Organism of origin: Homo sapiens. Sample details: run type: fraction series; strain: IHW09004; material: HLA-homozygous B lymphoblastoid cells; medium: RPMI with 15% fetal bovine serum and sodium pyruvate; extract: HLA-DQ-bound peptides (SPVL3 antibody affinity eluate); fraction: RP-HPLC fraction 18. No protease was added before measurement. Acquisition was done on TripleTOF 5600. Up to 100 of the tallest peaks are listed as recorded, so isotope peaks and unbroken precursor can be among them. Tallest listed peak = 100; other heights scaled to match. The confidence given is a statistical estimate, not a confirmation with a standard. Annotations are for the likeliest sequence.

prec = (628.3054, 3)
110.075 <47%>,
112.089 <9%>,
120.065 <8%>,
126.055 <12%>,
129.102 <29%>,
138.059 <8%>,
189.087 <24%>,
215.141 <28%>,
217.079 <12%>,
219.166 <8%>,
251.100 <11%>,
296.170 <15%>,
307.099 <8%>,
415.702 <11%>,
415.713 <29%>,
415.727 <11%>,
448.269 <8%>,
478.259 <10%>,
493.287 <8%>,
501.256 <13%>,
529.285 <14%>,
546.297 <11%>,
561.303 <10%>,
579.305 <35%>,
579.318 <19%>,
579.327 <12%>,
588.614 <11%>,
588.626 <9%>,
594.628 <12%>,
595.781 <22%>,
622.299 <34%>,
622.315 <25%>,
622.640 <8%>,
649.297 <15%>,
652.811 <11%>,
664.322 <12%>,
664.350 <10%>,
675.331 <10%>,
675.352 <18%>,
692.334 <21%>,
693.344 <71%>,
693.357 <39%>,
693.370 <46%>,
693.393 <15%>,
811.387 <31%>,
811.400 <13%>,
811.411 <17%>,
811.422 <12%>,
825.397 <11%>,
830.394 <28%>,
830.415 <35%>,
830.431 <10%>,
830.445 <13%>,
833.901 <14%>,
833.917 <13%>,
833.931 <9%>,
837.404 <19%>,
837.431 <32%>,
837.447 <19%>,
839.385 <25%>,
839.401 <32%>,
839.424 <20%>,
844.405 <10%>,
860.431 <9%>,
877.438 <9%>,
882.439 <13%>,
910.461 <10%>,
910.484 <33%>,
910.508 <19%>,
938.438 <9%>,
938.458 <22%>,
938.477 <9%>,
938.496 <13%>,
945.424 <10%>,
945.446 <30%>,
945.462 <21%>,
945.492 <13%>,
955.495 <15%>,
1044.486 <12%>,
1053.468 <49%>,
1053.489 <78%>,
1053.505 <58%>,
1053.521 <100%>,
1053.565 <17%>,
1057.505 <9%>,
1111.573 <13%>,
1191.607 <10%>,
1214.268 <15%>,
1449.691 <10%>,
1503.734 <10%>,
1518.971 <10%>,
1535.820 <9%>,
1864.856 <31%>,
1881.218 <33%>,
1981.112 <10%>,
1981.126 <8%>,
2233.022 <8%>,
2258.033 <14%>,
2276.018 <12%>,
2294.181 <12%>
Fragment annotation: 120.07 y1; 478.26 y4; 579.31 y5; 693.36 y6; 830.42 y7; 415.71 y7^2; 945.45 y8; 1044.49 y9; 1191.61 y10; 833.92 y14^2; 217.08 b2; 529.29 b5; 692.33 b6; 839.40 b7; 938.48 b8; 1053.51 b9; 595.78 b10^2; 652.81 b11^2; 882.44 b15^2; 561.30 y5-H2O; 675.35 y6-H2O; 825.40 y14-NH3^2; 675.33 b6-NH3; 189.09 a2; 664.35 a6; 811.41 a7; 910.48 a8; 622.30 prec-H2O^3; 112.09 Imm-R-NH3; 622.64 prec-H2O^3 isotope
Suggested sequence: SEGVRYFVDHNTRTTT
Chance of being right: 99%
Runners-up: n/a
PTMs: none
Monoisotopic mass: 1881.8969 Da
Cleavages seen: 10 of 15
Source protein: NEDD4-like E3 ubiquitin-protein ligase WWP2 (WWP2, O00308)
Position in protein: 456-471
Species: Homo sapiens
Neutral mass: 1881.894 Da
Order taken from the database: S1-E2, G3-R5, R13-T15